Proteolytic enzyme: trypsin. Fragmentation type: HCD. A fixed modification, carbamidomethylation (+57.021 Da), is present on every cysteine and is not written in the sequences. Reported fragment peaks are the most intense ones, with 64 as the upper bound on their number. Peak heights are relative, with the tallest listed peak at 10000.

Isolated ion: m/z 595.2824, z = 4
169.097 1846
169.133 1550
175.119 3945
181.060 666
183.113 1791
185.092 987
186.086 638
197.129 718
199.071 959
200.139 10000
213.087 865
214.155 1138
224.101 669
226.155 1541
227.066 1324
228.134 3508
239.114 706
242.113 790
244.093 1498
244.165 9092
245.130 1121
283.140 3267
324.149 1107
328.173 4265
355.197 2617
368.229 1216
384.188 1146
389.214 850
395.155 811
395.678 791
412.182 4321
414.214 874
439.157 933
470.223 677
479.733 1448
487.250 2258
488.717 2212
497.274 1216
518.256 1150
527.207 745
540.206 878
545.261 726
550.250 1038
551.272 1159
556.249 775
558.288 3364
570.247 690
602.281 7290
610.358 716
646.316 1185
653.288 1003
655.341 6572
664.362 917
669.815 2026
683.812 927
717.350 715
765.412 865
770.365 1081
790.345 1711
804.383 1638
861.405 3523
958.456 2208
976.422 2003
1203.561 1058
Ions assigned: a2 (200.139), y2 (244.165), b10 2+ (602.281), y6 (655.341), int(PANE) (412.182), y6 2+ (328.173), b2 (228.134), y5 (558.288), int(PAN) (283.140), y3-H2O (355.197), y4 (487.250), int(PA) (169.097), y2-H2O (226.155), int(NE) (244.093), b4 (551.272), y7 (770.365), b10 (1203.561), int(DP-CO) (185.092), int(HEGD) (439.157), b11 2+ (683.812), b5 (664.362), b3 (414.214), int(DP) (213.087), int(TH) (239.114), y4-NH3 (470.223), int(AN) (186.086)
Top candidate: NIWHLTHEGDYLEDPANEPK
How sure: 0.99
Not ruled out: none close
Mods: none; Formula: C106H152N28O35; Precursor mass error: +1.3 ppm; Matched intensity: 60%; Cleavages seen: 11 of 19; Neutral mass: 2377.100 Da; Order taken from the database: N1-I2, T6-D10, L12-E13, N17-E18, P19-K20